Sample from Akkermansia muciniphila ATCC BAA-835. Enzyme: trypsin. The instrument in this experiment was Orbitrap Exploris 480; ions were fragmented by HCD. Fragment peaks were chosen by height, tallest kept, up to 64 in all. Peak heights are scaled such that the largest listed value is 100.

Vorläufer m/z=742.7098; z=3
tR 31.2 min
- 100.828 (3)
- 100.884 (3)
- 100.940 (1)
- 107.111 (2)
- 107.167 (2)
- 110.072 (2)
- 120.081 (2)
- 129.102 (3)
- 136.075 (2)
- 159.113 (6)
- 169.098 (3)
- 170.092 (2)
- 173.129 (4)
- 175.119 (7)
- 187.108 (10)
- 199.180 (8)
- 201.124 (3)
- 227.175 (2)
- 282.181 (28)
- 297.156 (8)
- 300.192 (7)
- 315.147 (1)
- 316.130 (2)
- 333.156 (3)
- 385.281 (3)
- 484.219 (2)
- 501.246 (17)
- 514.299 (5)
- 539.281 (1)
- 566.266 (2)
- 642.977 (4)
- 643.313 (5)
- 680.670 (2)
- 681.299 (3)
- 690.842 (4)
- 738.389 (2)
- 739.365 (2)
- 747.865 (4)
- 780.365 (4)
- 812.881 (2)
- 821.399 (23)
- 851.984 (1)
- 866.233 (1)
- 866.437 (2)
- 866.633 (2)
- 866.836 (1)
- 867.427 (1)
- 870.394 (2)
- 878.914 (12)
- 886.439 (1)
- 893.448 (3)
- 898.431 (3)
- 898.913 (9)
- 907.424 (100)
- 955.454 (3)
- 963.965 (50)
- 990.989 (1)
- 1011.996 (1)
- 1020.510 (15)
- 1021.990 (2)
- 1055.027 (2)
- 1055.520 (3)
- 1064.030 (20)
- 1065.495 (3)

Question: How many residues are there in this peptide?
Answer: Residue count: 19.

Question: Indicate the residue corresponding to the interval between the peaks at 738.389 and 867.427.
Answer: Gap: 129.038 | Match: glutamate (E) | Residue mass: 129.043

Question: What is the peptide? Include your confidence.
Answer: VSLIGDFNGWNRESHPLER
P(correct): 99%

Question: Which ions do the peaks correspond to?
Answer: y1 +R at 175.119 | y4 +PLE at 514.299 | y6 +SH at 738.389 | y7 +E at 867.427 | y11++ at 690.842 | y12++ +N at 747.865 | y13++ +F at 821.399 | y14++ +D at 878.914 | y15++ +G at 907.424 | y16++ +I at 963.965 | y16+++ at 642.977 | y17++ +L at 1020.510 | y17+++ at 680.670 | y18++ +S at 1064.030 | b2 +VS at 187.108 | b3 +L at 300.192 | y13-NH3++ at 812.881 | y14-NH3++ at 870.394 | y15-NH3++ at 898.913 | y16-NH3++ at 955.454 | y17-NH3++ at 1011.996 | y18-H2O++ at 1055.027 | y18-NH3++ at 1055.520 | b2-H2O at 169.098 | b3-H2O at 282.181 | b9-NH3 at 886.439 | a2 at 159.113 | int. SL-CO at 173.129 | int. LI-CO at 199.180 | int. SL at 201.124 | int. LI at 227.175 | Imm-H at 110.072 | Imm-F at 120.081 | y16+++ M+1 at 643.313